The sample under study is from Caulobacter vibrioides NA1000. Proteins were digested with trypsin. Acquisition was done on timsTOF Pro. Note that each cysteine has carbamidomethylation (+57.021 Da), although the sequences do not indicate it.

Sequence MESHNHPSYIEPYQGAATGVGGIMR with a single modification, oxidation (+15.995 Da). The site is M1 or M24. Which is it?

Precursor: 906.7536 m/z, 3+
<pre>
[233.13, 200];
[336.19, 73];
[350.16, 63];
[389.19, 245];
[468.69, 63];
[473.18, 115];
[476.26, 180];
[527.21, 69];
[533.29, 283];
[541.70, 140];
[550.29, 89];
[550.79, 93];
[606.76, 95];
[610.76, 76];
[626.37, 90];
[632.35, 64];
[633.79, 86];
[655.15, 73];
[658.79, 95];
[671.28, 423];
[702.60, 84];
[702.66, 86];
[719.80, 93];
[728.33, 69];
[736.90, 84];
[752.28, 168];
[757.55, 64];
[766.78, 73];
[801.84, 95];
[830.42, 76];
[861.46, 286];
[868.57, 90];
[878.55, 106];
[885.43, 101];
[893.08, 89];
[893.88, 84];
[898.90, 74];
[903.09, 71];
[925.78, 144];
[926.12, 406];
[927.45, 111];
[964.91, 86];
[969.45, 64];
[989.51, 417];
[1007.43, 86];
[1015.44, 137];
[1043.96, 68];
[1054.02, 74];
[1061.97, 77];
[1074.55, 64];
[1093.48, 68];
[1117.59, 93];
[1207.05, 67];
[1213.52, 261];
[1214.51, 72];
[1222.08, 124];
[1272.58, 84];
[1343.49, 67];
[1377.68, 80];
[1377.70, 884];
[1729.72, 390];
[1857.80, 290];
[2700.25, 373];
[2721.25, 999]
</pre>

Take b11++ at 671.28, y11+ at 989.51 and y14+ at 1377.70: this evidence fits M1 and not M24. M(+15.99)ESHNHPSYIEPYQGAATGVGGIMR, with M1 as the site.

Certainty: secure
Peaks accounted for:
468.69 → b8++
476.26 → y4+
533.29 → y5+
541.70 → b9-NH3++
550.29 → y12-H2O++
550.79 → y12-NH3++
606.76 → b10++
632.35 → y6+
671.28 → b11++
719.80 → b12++
752.28 → b6+
861.46 → y9+
893.88 → b15++
964.91 → b17++
989.51 → y11+
1015.44 → b18++
1043.96 → b19++
1093.48 → b20++
1117.59 → y12+
1207.05 → b23++
1272.58 → b24++
1377.70 → y14+
1729.72 → b14+
1857.80 → b16+